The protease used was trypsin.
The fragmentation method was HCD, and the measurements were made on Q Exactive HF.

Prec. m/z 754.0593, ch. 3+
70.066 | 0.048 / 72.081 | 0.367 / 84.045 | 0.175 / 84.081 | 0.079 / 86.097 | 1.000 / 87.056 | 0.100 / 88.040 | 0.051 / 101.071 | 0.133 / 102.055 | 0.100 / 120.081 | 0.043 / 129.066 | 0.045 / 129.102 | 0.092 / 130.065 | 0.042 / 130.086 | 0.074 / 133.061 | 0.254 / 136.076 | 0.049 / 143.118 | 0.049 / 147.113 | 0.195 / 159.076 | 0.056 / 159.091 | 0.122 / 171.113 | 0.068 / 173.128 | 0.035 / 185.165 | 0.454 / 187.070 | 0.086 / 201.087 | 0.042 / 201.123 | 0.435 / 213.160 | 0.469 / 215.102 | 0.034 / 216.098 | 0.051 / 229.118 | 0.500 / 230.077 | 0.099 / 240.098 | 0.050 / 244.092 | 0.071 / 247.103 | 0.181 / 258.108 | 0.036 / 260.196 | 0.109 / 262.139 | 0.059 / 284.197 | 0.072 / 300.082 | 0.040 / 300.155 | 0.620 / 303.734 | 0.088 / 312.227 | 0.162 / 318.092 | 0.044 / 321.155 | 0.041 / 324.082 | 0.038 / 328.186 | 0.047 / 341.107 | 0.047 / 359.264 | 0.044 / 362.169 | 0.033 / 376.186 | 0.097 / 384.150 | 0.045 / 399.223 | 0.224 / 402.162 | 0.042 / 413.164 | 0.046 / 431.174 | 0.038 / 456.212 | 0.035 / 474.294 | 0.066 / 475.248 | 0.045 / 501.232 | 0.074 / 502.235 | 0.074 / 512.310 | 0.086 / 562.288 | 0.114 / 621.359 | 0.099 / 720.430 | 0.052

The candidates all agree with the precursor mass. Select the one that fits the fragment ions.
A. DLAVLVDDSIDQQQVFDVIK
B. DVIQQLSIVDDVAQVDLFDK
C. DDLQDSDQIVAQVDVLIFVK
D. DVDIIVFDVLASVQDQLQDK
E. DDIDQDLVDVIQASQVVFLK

Answer: A
The counts of b and y ions that match are 10 for A, 4 for B, 1 for C, 3 for D and 2 for E.

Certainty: 99%
Interpreted peaks:
147.113  y(1)+
260.196  y(2)+
359.264  y(3)+
474.294  y(4)+
621.359  y(5)+
720.430  y(6)+
229.118  b(2)+
300.155  b(3)+
399.223  b(4)+
512.310  b(5)+
129.102  y(1)-H2O+
130.086  y(1)-NH3+
88.040  a(1)+
201.123  a(2)+
143.118  AV-CO internal
171.113  AV internal
185.165  VL-CO internal
213.160  VL internal
215.102  VD internal
216.098  DQ-CO internal
244.092  DQ internal
284.197  LAV internal
300.082  DDS-H2O internal
312.227  VLV internal
318.092  DDS internal
328.186  LVD internal
362.169  VFD internal
431.174  DDSI internal
72.081  imm(V)
84.045  imm(Q-NH3)
84.081  imm(K-NH3)
86.097  imm(L/I)
101.071  imm(Q)
120.081  imm(F)